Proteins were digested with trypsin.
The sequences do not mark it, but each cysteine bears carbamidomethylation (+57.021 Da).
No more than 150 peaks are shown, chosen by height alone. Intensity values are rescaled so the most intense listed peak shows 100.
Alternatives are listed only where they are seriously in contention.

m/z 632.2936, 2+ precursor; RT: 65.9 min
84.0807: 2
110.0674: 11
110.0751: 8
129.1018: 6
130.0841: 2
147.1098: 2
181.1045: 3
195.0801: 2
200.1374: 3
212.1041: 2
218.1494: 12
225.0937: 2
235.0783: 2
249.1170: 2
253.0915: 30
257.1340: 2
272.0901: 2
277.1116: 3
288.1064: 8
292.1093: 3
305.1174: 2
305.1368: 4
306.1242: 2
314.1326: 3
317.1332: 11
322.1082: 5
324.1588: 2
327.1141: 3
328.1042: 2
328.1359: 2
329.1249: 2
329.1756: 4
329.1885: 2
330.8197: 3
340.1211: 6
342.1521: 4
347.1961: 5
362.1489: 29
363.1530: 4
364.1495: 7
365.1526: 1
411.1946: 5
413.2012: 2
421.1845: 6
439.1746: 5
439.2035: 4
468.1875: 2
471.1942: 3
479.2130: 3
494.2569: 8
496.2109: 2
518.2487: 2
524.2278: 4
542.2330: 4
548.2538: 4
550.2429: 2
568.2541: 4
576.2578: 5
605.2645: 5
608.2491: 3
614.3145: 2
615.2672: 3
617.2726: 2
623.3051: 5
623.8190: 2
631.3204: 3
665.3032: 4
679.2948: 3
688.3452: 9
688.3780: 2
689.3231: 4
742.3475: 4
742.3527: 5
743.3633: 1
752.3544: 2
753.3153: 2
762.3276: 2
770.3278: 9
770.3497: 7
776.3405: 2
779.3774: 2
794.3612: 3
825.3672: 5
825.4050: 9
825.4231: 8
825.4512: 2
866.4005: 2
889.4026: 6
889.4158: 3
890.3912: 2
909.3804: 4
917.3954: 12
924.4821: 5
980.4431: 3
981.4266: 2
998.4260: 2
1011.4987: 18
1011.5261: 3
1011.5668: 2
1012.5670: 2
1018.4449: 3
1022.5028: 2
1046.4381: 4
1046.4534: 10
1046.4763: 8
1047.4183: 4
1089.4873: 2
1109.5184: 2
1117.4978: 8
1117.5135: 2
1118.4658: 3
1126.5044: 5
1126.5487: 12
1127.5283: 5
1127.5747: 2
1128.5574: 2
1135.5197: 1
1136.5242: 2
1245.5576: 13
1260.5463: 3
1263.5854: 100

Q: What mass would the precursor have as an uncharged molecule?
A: (m/z − 1.00728) × 2 = 1262.573 Da.

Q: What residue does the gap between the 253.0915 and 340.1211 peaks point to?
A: Gap 87.0296: serine (S), residue mass 87.0320.

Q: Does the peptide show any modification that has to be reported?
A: No, none.

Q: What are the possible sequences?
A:
- HDSVHGHFEAK (0.99)

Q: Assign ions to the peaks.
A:
| m/z | ion |
|---|---|
| 147.1098 | y1 |
| 218.1494 | y2 |
| 347.1961 | y3 |
| 494.2569 | y4 |
| 688.3452 | y6 |
| 825.4050 | y7 |
| 413.2012 | y7++ |
| 924.4821 | y8 |
| 1011.4987 | y9 |
| 1126.5487 | y10 |
| 253.0915 | b2 |
| 340.1211 | b3 |
| 576.2578 | b5 |
| 770.3278 | b7 |
| 917.3954 | b8 |
| 1046.4381 | b9 |
| 1117.4978 | b10 |
| 129.1018 | y1-H2O |
| 130.0841 | y1-NH3 |
| 200.1374 | y2-H2O |
| 329.1756 | y3-H2O |
| 1109.5184 | y10-NH3 |
| 235.0783 | b2-H2O |
| 322.1082 | b3-H2O |
| 421.1845 | b4-H2O |
| 615.2672 | b6-H2O |
| 550.2429 | b10-H2O++ |
| 225.0937 | a2 |
| 548.2538 | a5 |
| 889.4026 | a8 |
| 1018.4449 | a9 |
| 1089.4873 | a10 |
| 1263.5854 | prec |
| 471.1942 | int GHFE |
| 479.2130 | int HGHF |
| 84.0807 | Imm-K-NH3 |